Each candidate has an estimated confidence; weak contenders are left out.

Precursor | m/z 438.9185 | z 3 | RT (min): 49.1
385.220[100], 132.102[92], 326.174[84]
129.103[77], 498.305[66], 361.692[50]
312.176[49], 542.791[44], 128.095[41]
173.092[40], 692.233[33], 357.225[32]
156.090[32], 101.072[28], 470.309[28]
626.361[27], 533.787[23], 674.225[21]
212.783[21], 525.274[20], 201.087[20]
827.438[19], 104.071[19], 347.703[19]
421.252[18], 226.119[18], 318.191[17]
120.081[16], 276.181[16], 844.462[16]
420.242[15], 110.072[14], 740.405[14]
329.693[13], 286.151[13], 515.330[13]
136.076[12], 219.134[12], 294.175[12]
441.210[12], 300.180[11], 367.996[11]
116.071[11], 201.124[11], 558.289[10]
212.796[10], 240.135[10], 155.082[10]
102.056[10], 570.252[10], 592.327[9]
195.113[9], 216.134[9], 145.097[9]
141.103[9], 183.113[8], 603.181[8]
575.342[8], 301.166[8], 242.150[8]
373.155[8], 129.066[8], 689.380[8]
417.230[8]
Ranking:
* REVIQNSKEVL - confident
Modified residues: none
Formula: C56H99N17O19
Mass error: +2.5 ppm
Intensity explained: 36%
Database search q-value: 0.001
Protein: Monofunctional C1-tetrahydrofolate synthase, mitochondrial (MTHFD1L, Q6UB35)
Protein positions: 76-86
Peak identities:
b3: 385.220
y1: 132.102
b4: 498.305
b9²⁺: 542.791
a3: 357.225
immonium Q: 101.072
a4: 470.309
b5: 626.361
b9-H2O²⁺: 533.787
b7: 827.438
b6: 740.405
b2: 286.151
immonium E: 102.056
b10²⁺: 592.327
y5: 575.342
y6: 689.380

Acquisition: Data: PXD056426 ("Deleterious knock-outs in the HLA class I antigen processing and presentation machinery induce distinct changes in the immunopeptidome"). The sample comes from Homo sapiens. Sample conditions: strain: HAP1; material: cultured cells; extract: HLA class I immunopeptides (W6/32 immunoprecipitation). Proteolytic digestion was not part of the sample preparation. Fragmentation by HCD; spectra measured on Q Exactive HF.